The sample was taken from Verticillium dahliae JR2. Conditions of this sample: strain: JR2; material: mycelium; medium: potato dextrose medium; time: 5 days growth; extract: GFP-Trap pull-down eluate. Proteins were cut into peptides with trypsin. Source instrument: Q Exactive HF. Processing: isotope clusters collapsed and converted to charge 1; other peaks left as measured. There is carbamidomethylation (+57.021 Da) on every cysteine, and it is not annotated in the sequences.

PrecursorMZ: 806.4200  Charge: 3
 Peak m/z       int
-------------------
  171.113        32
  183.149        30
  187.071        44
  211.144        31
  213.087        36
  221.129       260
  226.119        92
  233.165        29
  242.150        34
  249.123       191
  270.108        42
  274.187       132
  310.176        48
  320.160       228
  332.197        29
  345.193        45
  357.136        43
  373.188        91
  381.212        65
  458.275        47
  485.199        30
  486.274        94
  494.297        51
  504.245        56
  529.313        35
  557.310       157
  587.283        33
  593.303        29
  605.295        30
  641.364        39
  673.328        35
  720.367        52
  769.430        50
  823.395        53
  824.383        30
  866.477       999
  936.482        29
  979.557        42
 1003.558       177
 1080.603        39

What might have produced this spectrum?
TFALGDFALQSGETIPGAFLAYK [99%]

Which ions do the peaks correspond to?
int. LG 171.11, int. IP-CO 183.15, int. GE 187.07, int. IP 211.14, a2+ 221.13, int. PGA 226.12, int. LQ 242.15, b2+ 249.12, y2+ 310.18, b3+ 320.16, int. FAL 332.20, int. PGAF 373.19, y3+ 381.21, int. PGAFL 486.27, y4+ 494.30, int. PGAFLA 557.31, b6-H2O+ 587.28, b6+ 605.30, y5+ 641.36, y7+ 769.43, b8+ 823.40, y8+ 866.48, b9+ 936.48, y9+ 979.56, y10+ 1080.60

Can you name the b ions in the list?
b2, b3, b6, b8 and b9.

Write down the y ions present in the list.
y2, y3, y4, y5, y7, y8, y9 and y10.